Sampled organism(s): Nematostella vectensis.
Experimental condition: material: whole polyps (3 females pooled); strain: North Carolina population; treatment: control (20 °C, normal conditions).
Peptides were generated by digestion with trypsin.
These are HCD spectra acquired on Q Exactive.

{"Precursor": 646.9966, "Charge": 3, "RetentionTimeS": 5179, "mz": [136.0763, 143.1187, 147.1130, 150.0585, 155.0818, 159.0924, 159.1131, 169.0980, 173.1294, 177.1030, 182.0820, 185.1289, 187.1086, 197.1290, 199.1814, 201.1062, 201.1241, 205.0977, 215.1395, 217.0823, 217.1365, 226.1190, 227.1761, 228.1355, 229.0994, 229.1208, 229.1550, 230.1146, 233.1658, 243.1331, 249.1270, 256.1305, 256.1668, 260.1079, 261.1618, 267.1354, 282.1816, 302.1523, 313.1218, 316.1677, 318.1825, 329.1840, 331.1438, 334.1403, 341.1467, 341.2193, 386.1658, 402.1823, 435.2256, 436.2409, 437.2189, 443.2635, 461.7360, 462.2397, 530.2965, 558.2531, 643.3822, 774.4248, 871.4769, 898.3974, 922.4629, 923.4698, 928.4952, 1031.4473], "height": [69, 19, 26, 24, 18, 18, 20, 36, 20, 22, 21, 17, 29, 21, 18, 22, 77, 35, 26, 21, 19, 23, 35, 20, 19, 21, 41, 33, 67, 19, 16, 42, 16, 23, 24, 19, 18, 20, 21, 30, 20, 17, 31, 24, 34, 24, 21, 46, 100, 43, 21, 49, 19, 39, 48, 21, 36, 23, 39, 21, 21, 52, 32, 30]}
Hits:
1. VSAGDQPGADLGPMISPQAK: very high
Calculated mass: 1937.9517 Da
Mass error: +8.4 ppm
Share of listed intensity explained: 30%
Bonds covered: 10 of 19
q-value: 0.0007
Protein match: methylmalonate-semialdehyde dehydrogenase (CoA acylating) (NEMVEDRAFT_v1g177644, A7RGP1)
Protein positions: 341-360
Taxon: Nematostella vectensis
Observed mass: 1937.968 Da
Peak annotations: 147.1130 = y1, 159.1131 = a2, 169.0980 = b2-H2O, 187.1086 = b2, 201.1241 = y2-NH3, 226.1190 = internal PGA, 329.1840 = y3-NH3, 341.1467 = internal DQP, 436.2409 = y8++, 443.2635 = y4, 530.2965 = y5, 558.2531 = b6, 643.3822 = y6, 774.4248 = y7, 871.4769 = y8, 898.3974 = b10, 928.4952 = y9